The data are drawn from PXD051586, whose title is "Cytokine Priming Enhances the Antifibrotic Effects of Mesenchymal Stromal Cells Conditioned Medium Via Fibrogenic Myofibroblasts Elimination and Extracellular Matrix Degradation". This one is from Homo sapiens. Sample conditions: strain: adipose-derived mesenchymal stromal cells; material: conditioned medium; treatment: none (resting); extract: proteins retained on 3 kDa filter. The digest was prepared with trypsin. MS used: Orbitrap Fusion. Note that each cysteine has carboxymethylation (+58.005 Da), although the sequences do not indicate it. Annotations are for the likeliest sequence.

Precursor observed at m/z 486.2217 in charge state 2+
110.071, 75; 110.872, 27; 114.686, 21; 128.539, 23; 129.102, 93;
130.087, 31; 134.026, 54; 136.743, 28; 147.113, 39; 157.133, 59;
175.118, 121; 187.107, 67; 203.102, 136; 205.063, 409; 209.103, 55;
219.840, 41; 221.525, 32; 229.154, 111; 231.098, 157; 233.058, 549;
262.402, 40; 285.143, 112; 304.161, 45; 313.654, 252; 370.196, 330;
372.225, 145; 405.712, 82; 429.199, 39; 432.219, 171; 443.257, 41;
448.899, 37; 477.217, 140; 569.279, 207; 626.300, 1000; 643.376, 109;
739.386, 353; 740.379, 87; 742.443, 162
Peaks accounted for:
- y1 +R, 175.12
- y2 +E, 304.16
- y3 +Q, 432.22
- y4 +H, 569.28
- y4 2+, 285.14
- y5 +G, 626.30
- y5 2+, 313.65
- y6 +I, 739.39
- y6 2+, 370.20
- y7 2+ +A, 405.71
- b2 +CA, 233.06
- a1, 134.03
- a2, 205.06
- prec-H2O 2+, 477.22
- Imm-H, 110.07
Best match: CAIGHQER
Certainty: high, 99%
Mods: only the fixed ones | Molecular formula: C38H62N14O14S | Monoisotopic mass: 970.4291 Da | Backbone bonds with an ion: 7 of 7 | Taxon: Bos taurus | Measured neutral mass: 970.429 Da | Order taken from the database: none